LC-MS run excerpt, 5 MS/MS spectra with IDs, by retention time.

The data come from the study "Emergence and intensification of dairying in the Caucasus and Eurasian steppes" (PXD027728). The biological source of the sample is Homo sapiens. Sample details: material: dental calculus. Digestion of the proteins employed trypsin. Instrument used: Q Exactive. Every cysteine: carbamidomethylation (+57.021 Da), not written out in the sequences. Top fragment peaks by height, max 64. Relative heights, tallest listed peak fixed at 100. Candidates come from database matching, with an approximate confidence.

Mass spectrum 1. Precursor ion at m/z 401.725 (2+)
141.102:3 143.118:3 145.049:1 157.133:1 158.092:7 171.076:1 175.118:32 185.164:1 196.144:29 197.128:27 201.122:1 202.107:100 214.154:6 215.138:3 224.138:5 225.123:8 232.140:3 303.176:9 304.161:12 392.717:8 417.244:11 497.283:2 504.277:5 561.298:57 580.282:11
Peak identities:
- 561.298: y5
- 175.118: y1
- 304.161: y2
- 417.244: y3
- 392.717: parent-H2O++
- 225.123: b2-NH3
- 158.092: y1-NH3
- 214.154: a2
- 224.138: b2-H2O
- 504.277: y4
- 201.122: int SL
Best match: QLGSLQ(deam)R, 0.98
Formula: C33H59N11O12; Explained intensity: 44%; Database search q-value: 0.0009; Residues the ladder does not order: Q1-L2

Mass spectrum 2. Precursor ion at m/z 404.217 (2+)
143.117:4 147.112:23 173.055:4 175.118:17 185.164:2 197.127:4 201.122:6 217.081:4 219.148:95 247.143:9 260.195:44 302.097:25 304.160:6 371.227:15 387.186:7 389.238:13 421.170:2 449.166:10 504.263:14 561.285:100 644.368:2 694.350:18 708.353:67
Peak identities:
- 561.285: y5
- 219.148: a2
- 708.353: y6
- 260.195: y2
- 302.097: int GN(deam)E
- 147.112: y1
- 371.227: y3-H2O
- 504.263: y4
- 389.238: y3
- 449.166: int FGN(deam)E
- 247.143: b2
- 304.160: b3
- 173.055: int GN(deam)
Best match: VFGN(deam)EIK, 0.99
Formula: C37H58N8O12; Explained intensity: 86%; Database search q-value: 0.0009; Residues the ladder does not order: none

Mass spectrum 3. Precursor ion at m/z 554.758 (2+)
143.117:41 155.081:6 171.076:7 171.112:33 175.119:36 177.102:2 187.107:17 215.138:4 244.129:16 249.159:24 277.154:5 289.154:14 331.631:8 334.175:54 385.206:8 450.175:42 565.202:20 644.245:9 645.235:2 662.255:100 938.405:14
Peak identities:
- 662.255: y5
- 334.175: b3
- 450.175: y3
- 143.117: a2
- 175.119: y1
- 171.112: b2
- 249.159: int YL-CO
- 565.202: y4
- 938.405: y7
- 644.245: y5-H2O
- 331.631: y5++
- 277.154: int YL
Best match: AVYLPN(deam)CDR, 0.99
Formula: C47H73N13O16S; Explained intensity: 84%; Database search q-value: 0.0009; Residues the ladder does not order: A1-V2, C7-D8

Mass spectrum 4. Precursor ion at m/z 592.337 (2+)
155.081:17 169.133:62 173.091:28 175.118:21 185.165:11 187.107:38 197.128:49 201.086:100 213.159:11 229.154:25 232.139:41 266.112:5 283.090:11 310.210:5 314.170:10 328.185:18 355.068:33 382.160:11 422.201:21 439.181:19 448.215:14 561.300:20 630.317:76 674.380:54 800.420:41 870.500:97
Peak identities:
- 201.086: b2
- 870.500: y8
- 169.133: int PV-CO
- 674.380: y6
- 197.128: int PV
- 232.139: y2
- 173.091: a2
- 175.118: y1
- 561.300: y5
- 448.215: y4
- 185.165: int VL-CO
- 213.159: int VL
- 314.170: b3
- 310.210: int LPV
Best match: AQ(deam)LPVLLQ(deam)SGR, 0.98
Formula: C52H90N14O17; Explained intensity: 62%; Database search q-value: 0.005; Residues the ladder does not order: A1-Q2, P4-V5, Q8-S9

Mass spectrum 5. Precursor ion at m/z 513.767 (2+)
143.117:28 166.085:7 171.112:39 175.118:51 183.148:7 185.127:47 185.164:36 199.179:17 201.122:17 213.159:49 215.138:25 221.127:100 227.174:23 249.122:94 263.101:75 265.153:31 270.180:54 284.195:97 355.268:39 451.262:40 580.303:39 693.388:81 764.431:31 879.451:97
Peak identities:
- 879.451: y7
- 693.388: y5
- 263.101: b2
- 175.118: y1
- 451.262: y3
- 580.303: y4
- 764.431: y6
Best match: FN(deam)ALQ(deam)YLR, 0.99
Formula: C48H71N11O14; Explained intensity: 37%; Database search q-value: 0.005; Residues the ladder does not order: Y6-L7